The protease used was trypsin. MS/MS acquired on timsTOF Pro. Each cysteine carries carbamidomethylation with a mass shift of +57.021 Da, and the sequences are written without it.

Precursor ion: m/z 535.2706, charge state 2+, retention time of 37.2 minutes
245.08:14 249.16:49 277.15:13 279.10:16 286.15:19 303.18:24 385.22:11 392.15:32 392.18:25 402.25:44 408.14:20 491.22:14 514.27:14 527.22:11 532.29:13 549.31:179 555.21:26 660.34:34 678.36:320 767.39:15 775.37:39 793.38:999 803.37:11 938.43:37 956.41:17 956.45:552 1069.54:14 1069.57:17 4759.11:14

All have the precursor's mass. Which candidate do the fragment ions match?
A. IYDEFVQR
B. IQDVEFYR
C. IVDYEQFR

A: IYDEFVQR. b and y ions with a match: 8 for A, 1 for B and 1 for C.

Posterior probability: 99%
Ion assignments:
245.08 → DE internal
249.16 → a2
277.15 → b2
279.10 → YD internal
286.15 → y2-NH3
303.18 → y2
385.22 → y3-NH3
392.15 → DEF internal
392.18 → b3
402.25 → y3
408.14 → YDE internal
532.29 → y4-NH3
549.31 → y4
555.21 → YDEF internal
660.34 → y5-H2O
678.36 → y5
775.37 → y6-H2O
793.38 → y6
956.45 → y7
1069.54 → precursor